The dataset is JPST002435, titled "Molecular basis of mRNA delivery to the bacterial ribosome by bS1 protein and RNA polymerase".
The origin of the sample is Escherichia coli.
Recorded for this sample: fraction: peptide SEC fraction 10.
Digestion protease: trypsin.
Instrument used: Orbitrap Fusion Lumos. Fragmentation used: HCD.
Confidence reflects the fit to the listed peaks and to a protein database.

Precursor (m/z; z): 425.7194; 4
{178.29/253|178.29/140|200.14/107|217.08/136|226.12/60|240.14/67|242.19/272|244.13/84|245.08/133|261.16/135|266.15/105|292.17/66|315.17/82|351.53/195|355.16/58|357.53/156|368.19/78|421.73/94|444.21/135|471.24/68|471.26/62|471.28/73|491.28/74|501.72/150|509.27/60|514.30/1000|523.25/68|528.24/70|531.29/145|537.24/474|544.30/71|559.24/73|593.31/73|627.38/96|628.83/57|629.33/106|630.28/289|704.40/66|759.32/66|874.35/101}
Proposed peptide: AKDEADEKDAIAT(-18.01)VNK - 0.85
Molecular formula: C71H118N20O28
Calculated mass: 1698.8424 Da
Mass error: +3.6 ppm
Intensity explained: 61%
Bond coverage: 10 of 15
Source protein: Small ribosomal subunit protein bS1 (rpsA, P0AG69)
Peak assignments: b2 (200.14), int(DE-CO) (217.08), y2-NH3 (244.13), int(DE) (245.08), y2 (261.16), b3 (315.17), y10³⁺ (357.53), int(AT(-18.01)VN) (368.19), b4 (444.21), y9²⁺ (471.28), b9²⁺ (501.72), y5 (514.30), b10-H2O²⁺ (528.24), b10²⁺ (537.24), y11²⁺ (593.31), y6 (627.38), y12²⁺ (628.83), b6 (630.28), b7 (759.32)